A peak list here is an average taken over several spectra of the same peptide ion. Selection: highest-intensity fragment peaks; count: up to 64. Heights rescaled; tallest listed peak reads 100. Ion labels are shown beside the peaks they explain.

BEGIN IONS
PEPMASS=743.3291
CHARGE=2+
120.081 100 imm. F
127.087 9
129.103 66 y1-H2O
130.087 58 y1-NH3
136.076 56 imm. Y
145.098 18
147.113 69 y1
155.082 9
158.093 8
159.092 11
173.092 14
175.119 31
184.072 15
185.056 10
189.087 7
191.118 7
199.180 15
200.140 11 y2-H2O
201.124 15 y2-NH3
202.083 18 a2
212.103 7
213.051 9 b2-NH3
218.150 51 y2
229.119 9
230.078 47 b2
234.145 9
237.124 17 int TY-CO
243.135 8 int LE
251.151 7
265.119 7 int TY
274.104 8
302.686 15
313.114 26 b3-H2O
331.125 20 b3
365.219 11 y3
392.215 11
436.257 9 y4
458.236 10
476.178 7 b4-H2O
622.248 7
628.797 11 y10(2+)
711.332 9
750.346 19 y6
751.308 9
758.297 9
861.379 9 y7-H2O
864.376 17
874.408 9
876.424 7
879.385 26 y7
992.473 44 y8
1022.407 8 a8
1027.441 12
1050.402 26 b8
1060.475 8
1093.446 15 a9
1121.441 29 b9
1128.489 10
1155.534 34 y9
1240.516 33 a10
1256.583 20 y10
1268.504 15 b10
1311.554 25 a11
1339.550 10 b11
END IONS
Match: NDTYLEYEAFAK with a sodium ion in place of a proton (+21.982 Da) (unlocalised)
How sure: 99%
Other contenders: nothing close
From protein: Nucleoside-specific channel-forming protein Tsx (tsx, P0A927)

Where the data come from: The sample comes from Escherichia coli. Dissociation method: HCD.